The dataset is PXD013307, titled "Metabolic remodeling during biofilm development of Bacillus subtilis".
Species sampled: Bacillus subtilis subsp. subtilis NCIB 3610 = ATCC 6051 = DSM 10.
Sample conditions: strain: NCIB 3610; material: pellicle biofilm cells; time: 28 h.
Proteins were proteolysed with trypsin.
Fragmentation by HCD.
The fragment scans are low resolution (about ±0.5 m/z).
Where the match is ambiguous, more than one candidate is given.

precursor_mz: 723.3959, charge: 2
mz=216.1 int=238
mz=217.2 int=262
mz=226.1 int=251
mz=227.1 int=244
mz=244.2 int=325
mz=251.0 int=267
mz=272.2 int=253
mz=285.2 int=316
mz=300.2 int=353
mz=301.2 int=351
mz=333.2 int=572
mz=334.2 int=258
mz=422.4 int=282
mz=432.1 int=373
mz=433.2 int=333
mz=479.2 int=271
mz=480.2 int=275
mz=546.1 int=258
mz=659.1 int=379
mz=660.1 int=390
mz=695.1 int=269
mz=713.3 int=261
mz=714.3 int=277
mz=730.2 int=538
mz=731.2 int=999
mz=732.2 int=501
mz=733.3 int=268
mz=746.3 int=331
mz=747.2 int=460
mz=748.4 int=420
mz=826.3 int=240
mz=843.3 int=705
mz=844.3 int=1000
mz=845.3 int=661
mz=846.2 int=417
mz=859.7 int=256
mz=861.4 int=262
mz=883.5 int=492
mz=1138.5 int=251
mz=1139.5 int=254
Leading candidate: AVNFMGLLIENPK - 99%
Mods: none
Calculated mass: 1444.7748 Da
Intensity explained: 18%
From protein: Motility protein B (motB, P28612)
Observed mass: 1444.777 Da
Residues whose order the peaks leave open: A1-N3, L8-N11, P12-K13
Ions assigned:
* 226.1 = y2-H2O
* 244.2 = y2
* 285.2 = b3
* 432.1 = b4
* 546.1 = b5-NH3
* 713.3 = y6
* 714.3 = prec-H2O 2+
* 826.3 = y7
* 883.5 = y8